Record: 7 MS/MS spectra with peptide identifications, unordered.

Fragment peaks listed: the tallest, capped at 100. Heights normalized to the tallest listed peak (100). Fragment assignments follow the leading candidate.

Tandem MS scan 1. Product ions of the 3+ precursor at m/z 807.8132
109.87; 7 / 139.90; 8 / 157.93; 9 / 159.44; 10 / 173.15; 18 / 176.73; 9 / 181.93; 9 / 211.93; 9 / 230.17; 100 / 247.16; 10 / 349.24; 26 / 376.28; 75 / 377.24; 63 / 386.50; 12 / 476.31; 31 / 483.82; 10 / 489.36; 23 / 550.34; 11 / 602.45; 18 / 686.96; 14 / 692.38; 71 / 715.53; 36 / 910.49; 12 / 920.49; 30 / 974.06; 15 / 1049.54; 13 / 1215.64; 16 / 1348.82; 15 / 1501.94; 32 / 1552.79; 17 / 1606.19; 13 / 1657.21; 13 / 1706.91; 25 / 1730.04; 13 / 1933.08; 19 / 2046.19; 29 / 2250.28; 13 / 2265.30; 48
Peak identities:
230.17 → tag ion
349.24 → a(1)
376.28 → y(1)
377.24 → b(1)
476.31 → b(2)
489.36 → y(2)
602.45 → y(3)
686.96 → y(8)++
692.38 → b(4)
715.53 → y(4)
910.49 → b(12)++
920.49 → b(6)
1049.54 → b(7)
1501.94 → y(9)
1706.91 → b(11)
1730.04 → y(11)
1933.08 → b(13)
Best match: [TMT6plex]-FVTDIDEQGK[TMT6plex]DLLLK[TMT6plex], probability 0.99
Intensity explained: 67% | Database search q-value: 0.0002 | Protein: Cyclin-dependent kinase 4 (CDK6, A0A8C0TA97) | Position in protein: 265-279 | Observed mass: 2420.418 Da

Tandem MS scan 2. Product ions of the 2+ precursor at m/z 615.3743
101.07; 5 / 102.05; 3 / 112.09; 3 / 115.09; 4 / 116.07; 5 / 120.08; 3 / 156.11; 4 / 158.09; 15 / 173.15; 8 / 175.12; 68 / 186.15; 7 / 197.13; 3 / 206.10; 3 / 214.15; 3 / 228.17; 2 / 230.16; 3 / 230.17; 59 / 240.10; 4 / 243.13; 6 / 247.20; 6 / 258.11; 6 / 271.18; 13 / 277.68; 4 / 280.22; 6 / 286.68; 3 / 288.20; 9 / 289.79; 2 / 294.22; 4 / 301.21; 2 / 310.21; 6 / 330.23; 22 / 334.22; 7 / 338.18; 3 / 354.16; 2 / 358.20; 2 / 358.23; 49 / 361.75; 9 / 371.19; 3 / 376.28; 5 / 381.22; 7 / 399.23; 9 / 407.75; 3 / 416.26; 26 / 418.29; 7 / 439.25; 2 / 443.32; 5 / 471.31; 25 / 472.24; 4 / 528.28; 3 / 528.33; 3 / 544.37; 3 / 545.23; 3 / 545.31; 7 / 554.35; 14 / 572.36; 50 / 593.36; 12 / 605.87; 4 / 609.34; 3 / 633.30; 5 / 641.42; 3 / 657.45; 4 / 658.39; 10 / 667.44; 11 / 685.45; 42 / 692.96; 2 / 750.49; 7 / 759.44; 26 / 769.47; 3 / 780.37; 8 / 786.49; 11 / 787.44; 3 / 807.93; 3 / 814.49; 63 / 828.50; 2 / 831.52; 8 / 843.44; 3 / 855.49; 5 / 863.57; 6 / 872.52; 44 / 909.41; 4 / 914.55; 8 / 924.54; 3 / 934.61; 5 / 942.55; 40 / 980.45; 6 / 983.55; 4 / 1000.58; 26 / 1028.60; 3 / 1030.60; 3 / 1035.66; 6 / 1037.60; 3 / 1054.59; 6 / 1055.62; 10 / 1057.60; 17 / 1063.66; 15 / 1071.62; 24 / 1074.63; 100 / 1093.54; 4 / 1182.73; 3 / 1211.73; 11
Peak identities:
101.07 → imm(Q)
102.05 → imm(E)
112.09 → imm(R-NH3)
158.09 → y(1)-NH3
175.12 → y(1)
230.17 → tag ion
240.10 → internal EQ-H2O
243.13 → internal LE
258.11 → internal EQ
271.18 → y(2)-NH3
288.20 → y(2)
330.23 → a(1)
358.23 → b(1)
371.19 → internal LEQ
399.23 → y(3)-NH3
416.26 → y(3)
443.32 → a(2)
471.31 → b(2)
472.24 → internal TLEQ
528.28 → y(4)-NH3
544.37 → a(3)
545.31 → y(4)
554.35 → b(3)-H2O
572.36 → b(3)
657.45 → a(4)
658.39 → y(5)
667.44 → b(4)-H2O
685.45 → b(4)
759.44 → y(6)
786.49 → a(5)
814.49 → b(5)
855.49 → y(7)-NH3
872.52 → y(7)
914.55 → a(6)
924.54 → b(6)-H2O
942.55 → b(6)
1055.62 → b(7)
Best match: [TMT6plex]-QLTLEQLR, probability 0.99
Intensity explained: 61% | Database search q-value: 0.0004 | Observed mass: 1228.734 Da

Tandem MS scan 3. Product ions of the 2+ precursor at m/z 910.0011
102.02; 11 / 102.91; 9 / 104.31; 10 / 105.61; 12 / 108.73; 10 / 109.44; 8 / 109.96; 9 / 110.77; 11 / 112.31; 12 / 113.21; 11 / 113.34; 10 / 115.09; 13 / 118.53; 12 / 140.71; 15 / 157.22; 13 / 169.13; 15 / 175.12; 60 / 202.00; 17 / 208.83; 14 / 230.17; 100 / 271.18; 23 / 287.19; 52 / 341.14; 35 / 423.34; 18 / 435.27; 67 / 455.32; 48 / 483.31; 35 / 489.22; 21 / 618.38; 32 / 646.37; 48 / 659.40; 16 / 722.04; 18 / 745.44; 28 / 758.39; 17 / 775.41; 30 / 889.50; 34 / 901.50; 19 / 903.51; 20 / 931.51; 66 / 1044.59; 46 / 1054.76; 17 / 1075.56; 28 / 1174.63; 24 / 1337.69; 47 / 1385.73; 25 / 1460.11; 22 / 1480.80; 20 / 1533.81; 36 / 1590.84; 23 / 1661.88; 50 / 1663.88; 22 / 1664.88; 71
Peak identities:
175.12 → y(1)
230.17 → tag ion
271.18 → y(2)-NH3
287.19 → b(1)
341.14 → internal PQD
435.27 → y(3)
455.32 → a(3)
483.31 → b(3)
618.38 → a(4)
646.37 → b(4)
745.44 → b(5)
758.39 → y(6)-NH3
775.41 → y(6)
903.51 → a(7)
931.51 → b(7)
1044.59 → b(8)
Best match: [TMT6plex]-GPVYVGELPQDFLR, probability 0.99
Intensity explained: 49% | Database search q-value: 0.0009 | Protein: Toll-interacting protein (TOLLIP, A0A8C0PDU3) | Position in protein: 10-23 | Observed mass: 1817.988 Da

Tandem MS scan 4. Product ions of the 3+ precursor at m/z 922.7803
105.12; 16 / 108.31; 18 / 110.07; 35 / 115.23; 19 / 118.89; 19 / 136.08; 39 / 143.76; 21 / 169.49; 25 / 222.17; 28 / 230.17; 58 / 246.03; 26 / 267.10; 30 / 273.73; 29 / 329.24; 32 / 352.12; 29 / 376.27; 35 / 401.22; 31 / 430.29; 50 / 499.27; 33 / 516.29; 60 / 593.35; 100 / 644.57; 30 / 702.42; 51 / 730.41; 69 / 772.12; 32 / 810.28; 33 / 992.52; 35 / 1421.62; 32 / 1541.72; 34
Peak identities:
110.07 → imm(H)
136.08 → imm(Y)
230.17 → tag ion
329.24 → b(1)
430.29 → b(2)
499.27 → y(4)-NH3
516.29 → y(4)
593.35 → b(3)
702.42 → a(4)
730.41 → b(4)
992.52 → y(8)
1541.72 → y(13)
Best match: [TMT6plex]-VTYHPDGPEGEAYEIDFTPPFR, probability 0.90
Intensity explained: 57% | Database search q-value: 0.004 | Protein: Lysine--tRNA ligase (KARS1, A0A8C0S9D2) | Position in protein: 399-420 | Observed mass: 2765.319 Da

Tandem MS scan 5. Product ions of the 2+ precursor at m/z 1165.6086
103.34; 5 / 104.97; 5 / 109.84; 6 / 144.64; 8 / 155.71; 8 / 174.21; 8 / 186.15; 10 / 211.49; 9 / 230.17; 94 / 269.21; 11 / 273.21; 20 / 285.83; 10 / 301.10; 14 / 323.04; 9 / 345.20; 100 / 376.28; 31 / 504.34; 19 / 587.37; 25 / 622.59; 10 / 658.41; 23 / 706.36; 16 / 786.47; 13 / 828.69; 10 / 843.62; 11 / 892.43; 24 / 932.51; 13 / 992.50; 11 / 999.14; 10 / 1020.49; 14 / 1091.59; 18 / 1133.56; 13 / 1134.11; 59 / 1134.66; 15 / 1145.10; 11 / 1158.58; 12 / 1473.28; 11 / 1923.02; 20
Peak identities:
230.17 → tag ion
345.20 → b(1)
376.28 → y(1)
504.34 → y(2)
587.37 → y(3)-CH4SO
658.41 → y(4)-CH4SO
706.36 → b(4)
786.47 → y(5)-CH4SO
892.43 → b(6)
1020.49 → b(7)
1133.56 → b(8)
Best match: [TMT6plex]-DPYTGEQISLFQAM[Oxidation]QK[TMT6plex], probability 0.90
Intensity explained: 53% | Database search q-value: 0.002 | Observed mass: 2329.203 Da

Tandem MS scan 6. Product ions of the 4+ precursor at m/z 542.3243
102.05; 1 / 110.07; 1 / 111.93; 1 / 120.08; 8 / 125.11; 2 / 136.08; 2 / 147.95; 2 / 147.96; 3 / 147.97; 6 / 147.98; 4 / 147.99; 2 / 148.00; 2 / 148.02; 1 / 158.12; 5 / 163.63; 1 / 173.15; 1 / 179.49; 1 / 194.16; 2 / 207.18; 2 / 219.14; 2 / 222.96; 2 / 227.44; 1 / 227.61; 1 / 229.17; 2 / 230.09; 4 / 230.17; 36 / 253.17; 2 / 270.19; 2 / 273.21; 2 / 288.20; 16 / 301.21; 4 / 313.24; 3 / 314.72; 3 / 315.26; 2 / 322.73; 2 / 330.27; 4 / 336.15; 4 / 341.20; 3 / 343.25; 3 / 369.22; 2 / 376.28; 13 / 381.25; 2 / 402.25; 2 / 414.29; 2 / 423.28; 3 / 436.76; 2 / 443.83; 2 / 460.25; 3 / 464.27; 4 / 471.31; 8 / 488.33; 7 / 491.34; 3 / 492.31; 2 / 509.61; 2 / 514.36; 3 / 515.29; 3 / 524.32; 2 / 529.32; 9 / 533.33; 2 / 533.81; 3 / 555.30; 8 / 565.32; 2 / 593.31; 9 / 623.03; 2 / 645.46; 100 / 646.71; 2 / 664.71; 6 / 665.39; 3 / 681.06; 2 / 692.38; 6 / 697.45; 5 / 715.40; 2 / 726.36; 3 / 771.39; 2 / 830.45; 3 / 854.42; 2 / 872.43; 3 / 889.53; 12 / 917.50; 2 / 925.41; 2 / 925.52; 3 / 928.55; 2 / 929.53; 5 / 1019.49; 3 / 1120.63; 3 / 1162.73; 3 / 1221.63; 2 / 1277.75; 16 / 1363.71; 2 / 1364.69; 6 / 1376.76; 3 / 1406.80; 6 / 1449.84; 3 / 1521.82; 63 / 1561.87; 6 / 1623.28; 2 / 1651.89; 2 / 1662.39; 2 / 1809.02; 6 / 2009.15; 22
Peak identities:
102.05 → imm(E)
136.08 → imm(Y)
230.17 → tag ion
270.19 → internal LR
273.21 → a(1)
301.21 → b(1)
314.72 → y(3)-NH3++
376.28 → y(1)
464.27 → b(2)
492.31 → y(8)+++
565.32 → a(3)
593.31 → b(3)
645.46 → y(3)
692.38 → b(4)
889.53 → y(5)
1162.73 → b(6)
1277.75 → b(7)
1406.80 → b(8)
1521.82 → b(9)
Best match: [TMT6plex]-AYEVLK[TMT6plex]DEDLRK[TMT6plex], probability 0.99
Intensity explained: 51% | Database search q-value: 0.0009 | Protein: DnaJ homolog subfamily C member 10 (DNAJC10, A0A8C0TIY9) | Position in protein: 83-94 | Observed mass: 2165.268 Da

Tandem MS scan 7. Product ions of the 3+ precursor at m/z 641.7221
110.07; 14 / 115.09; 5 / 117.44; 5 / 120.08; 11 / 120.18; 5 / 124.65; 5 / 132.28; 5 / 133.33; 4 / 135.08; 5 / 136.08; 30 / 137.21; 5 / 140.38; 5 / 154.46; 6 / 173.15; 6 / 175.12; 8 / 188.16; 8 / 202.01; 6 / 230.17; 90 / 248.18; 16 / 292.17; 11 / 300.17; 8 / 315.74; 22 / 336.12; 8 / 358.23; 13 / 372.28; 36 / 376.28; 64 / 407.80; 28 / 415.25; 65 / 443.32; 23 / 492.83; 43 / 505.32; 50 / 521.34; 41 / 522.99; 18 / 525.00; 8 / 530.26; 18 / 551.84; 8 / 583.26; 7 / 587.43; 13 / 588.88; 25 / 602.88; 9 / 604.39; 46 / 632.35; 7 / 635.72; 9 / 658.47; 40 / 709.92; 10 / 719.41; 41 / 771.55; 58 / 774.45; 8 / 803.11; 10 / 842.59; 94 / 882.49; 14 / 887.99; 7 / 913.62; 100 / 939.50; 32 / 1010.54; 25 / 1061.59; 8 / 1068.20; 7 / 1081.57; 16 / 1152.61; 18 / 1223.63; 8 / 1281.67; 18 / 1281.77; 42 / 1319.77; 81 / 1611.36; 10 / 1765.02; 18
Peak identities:
136.08 → imm(Y)
230.17 → tag ion
336.12 → internal GYD
376.28 → y(1)
492.83 → b(6)++
505.32 → y(2)
521.34 → b(7)++
587.43 → b(1)
602.88 → b(8)++
604.39 → y(3)
635.72 → parent-H2O+++
658.47 → b(2)
709.92 → b(10)++
719.41 → y(4)
771.55 → b(3)
774.45 → b(11)++
842.59 → b(4)
913.62 → b(5)
939.50 → y(6)
1010.54 → y(7)
1081.57 → y(8)
1152.61 → y(9)
1319.77 → b(9)
Best match: [TMT6plex]-K[TMT6plex]ALAAAGYDVEK[TMT6plex], probability 0.99
Intensity explained: 62% | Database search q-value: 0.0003 | Observed mass: 1922.144 Da

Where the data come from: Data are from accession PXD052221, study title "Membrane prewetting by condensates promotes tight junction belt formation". Sample: Canis lupus familiaris. Enzyme used for proteolysis: trypsin. Source instrument: Orbitrap Fusion Lumos.